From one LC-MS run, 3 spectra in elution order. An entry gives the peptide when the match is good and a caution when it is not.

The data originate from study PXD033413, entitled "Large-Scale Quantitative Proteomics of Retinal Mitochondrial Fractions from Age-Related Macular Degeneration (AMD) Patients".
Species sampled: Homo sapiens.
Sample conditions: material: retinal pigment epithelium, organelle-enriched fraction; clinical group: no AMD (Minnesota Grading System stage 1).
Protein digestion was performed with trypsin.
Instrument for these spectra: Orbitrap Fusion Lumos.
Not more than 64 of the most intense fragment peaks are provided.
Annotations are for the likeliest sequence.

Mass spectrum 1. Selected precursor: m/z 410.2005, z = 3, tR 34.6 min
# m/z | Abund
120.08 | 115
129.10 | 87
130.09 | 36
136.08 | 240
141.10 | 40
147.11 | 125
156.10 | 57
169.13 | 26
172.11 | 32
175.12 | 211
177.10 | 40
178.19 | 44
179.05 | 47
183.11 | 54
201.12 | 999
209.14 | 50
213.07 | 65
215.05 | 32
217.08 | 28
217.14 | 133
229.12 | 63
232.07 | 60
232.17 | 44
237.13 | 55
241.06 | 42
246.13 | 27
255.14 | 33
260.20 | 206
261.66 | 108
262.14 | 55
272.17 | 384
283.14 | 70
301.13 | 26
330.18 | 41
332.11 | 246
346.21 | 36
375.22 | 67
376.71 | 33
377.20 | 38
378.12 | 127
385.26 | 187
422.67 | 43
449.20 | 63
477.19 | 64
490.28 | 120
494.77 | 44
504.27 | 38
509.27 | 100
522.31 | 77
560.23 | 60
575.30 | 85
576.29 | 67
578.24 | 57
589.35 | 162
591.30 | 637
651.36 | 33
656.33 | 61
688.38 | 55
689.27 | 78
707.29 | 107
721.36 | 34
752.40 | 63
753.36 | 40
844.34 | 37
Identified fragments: 175.12 -> y1; 272.17 -> y2; 385.26 -> y3; 522.31 -> y4; 261.66 -> y4(2+); 651.36 -> y5; 752.40 -> y6; 376.71 -> y6(2+); 494.77 -> y8(2+); 330.18 -> y8(3+); 241.06 -> b2; 378.12 -> b3; 477.19 -> b4; 578.24 -> b5; 707.29 -> b6; 844.34 -> b7; 422.67 -> b7(2+); 255.14 -> y2-17; 560.23 -> b5-18; 689.27 -> b6-18; 213.07 -> a2; 449.20 -> a4
Candidates:
1. C(+39.99)PHVTEHIPR: likely

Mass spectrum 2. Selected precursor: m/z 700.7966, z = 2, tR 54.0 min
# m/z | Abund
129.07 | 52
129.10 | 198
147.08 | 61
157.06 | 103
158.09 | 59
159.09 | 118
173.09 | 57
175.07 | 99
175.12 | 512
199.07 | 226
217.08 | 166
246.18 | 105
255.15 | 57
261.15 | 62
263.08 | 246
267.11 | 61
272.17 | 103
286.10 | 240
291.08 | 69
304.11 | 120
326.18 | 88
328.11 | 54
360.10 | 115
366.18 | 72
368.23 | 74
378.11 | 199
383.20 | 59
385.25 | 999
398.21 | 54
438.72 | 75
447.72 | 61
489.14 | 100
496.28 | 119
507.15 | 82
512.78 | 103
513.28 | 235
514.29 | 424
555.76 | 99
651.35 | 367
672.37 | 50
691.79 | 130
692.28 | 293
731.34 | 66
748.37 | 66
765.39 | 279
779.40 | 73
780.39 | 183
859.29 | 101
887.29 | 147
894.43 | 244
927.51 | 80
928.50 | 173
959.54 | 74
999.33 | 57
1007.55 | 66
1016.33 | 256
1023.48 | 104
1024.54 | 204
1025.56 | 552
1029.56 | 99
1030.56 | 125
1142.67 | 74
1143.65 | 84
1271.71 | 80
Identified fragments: 175.12 -> y1; 385.25 -> y3; 514.29 -> y4; 651.35 -> y5; 326.18 -> y5(2+); 765.39 -> y6; 383.20 -> y6(2+); 894.43 -> y7; 447.72 -> y7(2+); 1023.48 -> y8; 555.76 -> y9(2+); 291.08 -> b2; 378.11 -> b3; 507.15 -> b4; 887.29 -> b7; 1016.33 -> b8; 158.09 -> y1-17; 368.23 -> y3-17; 496.28 -> y4-18; 748.37 -> y6-17; 438.72 -> y7-18(2+); 360.10 -> b3-18; 489.14 -> b4-18; 263.08 -> a2; 859.29 -> a7; 691.79 -> precursor-18(2+); 692.28 -> precursor-17(2+); 199.07 -> int(SE-18); 217.08 -> int(SE); 267.11 -> int(HE)
Candidates:
1. C(+39.99)FSEENHEPLR: likely

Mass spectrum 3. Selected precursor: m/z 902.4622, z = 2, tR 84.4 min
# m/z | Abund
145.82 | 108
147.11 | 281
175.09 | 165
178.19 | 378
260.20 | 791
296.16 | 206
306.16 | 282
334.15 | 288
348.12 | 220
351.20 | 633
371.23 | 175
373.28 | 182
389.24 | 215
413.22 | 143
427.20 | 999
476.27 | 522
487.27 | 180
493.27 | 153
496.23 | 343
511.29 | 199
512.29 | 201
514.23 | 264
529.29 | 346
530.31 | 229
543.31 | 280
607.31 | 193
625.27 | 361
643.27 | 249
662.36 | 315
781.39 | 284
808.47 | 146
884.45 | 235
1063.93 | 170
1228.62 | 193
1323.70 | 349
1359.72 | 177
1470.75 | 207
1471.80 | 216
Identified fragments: 147.11 -> y1; 389.24 -> y3; 543.31 -> y5; 808.47 -> y7; 1323.70 -> y12; 662.36 -> y12(2+); 1470.75 -> y13; 334.15 -> b2; 371.23 -> y3-18; 306.16 -> a2
Candidates:
1. FWFPAEAFHKPGLEK: likely